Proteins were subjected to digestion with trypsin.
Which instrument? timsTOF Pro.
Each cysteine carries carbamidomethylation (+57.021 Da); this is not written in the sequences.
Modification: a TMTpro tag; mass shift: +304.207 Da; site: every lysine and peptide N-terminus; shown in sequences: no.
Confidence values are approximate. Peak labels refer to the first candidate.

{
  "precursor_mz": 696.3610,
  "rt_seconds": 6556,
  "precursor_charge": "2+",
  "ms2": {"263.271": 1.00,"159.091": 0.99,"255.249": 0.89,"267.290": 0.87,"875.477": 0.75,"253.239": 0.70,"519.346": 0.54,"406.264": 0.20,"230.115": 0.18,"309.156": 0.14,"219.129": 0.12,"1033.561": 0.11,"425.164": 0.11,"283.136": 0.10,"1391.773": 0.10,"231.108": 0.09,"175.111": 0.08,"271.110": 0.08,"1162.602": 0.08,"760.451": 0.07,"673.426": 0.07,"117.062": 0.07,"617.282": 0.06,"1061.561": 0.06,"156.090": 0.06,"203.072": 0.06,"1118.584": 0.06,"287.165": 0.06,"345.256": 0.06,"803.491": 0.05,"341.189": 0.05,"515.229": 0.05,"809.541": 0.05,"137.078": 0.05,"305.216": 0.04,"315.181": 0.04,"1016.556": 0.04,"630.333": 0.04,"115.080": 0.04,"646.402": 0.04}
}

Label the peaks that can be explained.
  230.115 y2
  406.264 b1
  519.346 b2
  673.426 b4
  760.451 b5
  875.477 b6
  1061.561 b7
  1162.602 b8
  1033.561 a7
  159.091 imm(W)
  305.216 whole tag

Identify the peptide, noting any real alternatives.
1. TLPGSDWTPN	very high

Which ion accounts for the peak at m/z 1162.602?
m/z 1162.602 represents b8, namely the first 8 residues (TLPGSDWT), charge 1+.

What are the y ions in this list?
y2.